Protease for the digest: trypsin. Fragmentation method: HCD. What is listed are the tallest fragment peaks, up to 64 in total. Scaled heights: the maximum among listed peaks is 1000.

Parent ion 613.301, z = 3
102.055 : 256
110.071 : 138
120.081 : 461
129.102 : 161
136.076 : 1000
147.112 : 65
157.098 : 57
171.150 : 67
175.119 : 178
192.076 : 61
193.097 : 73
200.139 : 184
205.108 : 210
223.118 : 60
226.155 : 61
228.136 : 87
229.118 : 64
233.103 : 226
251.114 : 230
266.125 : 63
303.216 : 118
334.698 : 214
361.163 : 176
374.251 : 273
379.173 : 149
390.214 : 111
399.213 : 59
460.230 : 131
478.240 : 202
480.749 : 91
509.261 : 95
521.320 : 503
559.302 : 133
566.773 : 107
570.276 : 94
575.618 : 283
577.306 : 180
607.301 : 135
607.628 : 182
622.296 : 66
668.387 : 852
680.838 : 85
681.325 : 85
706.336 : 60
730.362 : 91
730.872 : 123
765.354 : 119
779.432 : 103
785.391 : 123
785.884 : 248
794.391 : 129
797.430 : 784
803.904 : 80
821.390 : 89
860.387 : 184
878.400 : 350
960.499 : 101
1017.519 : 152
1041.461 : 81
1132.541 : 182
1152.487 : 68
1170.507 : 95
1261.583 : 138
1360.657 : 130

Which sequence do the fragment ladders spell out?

For precursor m/z 613.301 and charge 3+: neutral mass 1836.881 Da.

Stepping through the y ions from the C-terminus, beginning from water plus a proton (19.018):
y1 175.119: +156.101 = R
y2 303.216: +128.097 = K
y3 374.251: +71.035 = A
y4 521.320: +147.069 = F
y5 668.387: +147.067 = F
y6 797.430: +129.043 = E
y7 960.499: +163.069 = Y
y8 1017.519: +57.020 = G
y9 1132.541: +115.022 = D
y10 1261.583: +129.042 = E
y11 1360.657: +99.074 = V
Mass difference, last y ion to MH+: 477.23 = unidentified residues

The b ladder begins at 1.007 (a proton) and is read from the N-terminus:
b2 251.114: +250.107 = possibly S + Y (order not shown)
b3 379.173: +128.059 = Q
b4 478.240: +99.067 = V
b5 577.306: +99.066 = V
b 878.400: +301.094 = possibly D + W (order not shown)
b 1041.461: +163.061 = Y
b 1170.507: +129.046 = E

That gives (250.107 Da)QVVEDGYEFFAKR; these steps do not settle the rest.

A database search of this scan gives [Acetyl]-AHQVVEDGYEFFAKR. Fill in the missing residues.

250.107 Da is [Acetyl]-AH, whose residues add up to 250.107.
Calculated mass 1836.879 Da; observed 1836.881 Da.

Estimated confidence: near certain
Fragment assignments: 175.119 is y1+ | 303.216 is y2+ | 374.251 is y3+ | 521.320 is y4+ | 668.387 is y5+ | 334.698 is y5++ | 797.430 is y6+ | 399.213 is y6++ | 960.499 is y7+ | 480.749 is y7++ | 1017.519 is y8+ | 509.261 is y8++ | 1132.541 is y9+ | 566.773 is y9++ | 1261.583 is y10+ | 1360.657 is y11+ | 730.362 is y12++ | 794.391 is y13++ | 575.618 is y14+++ | 251.114 is b2+ | 379.173 is b3+ | 478.240 is b4+ | 577.306 is b5+ | 878.400 is b8+ | 1041.461 is b9+ | 1170.507 is b10+ | 390.214 is y6-H2O++ | 622.296 is y10-H2O++ | 785.391 is y13-H2O++ | 785.884 is y13-NH3++ | 233.103 is b2-H2O+ | 361.163 is b3-H2O+ | 460.230 is b4-H2O+ | 559.302 is b5-H2O+ | 860.387 is b8-H2O+ | 1152.487 is b10-H2O+ | 223.118 is a2+ | 607.301 is p-H2O+++ | 607.628 is p-NH3+++ | 200.139 is AK internal | 228.136 is QV internal | 229.118 is VE internal | 266.125 is HQ internal | 102.055 is E immonium | 110.071 is H immonium | 120.081 is F immonium | 136.076 is Y immonium